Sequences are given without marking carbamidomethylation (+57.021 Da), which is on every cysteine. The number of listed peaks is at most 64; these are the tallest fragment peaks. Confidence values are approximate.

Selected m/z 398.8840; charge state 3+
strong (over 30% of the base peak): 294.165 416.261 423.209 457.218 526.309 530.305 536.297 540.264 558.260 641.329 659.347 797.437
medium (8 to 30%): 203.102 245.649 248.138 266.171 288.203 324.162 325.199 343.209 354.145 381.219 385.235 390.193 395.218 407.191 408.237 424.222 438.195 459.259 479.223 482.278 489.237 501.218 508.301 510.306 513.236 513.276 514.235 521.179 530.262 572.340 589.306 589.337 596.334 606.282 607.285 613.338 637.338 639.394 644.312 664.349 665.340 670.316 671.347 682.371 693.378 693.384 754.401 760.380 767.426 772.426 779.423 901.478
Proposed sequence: RHELENQLR
Assignment confidence: 0.99
Not ruled out: none
Formula: C49H83N19O16
Theoretical neutral mass: 1193.6265 Da
Intensity explained: 42%
Ions assigned: y2 at 288.203 | y3 at 416.261 | y4 at 530.305 | y5 at 659.347 | y6 at 772.426 | y7 at 901.478 | b2 at 294.165 | b3 at 423.209 | b4 at 536.297 | b5 at 665.340 | b6++ at 390.193 | y4-NH3 at 513.276 | y5-H2O at 641.329 | b3-H2O++ at 203.102 | b5-H2O++ at 324.162 | a2 at 266.171 | a3 at 395.218 | a4 at 508.301 | a5 at 637.338

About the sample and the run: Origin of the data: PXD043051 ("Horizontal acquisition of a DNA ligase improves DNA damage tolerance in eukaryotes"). The material is from Adineta vaga. Recorded for this sample: material: whole animal soluble protein extract. Digestion protease: trypsin. The mass spectrometer was timsTOF Pro.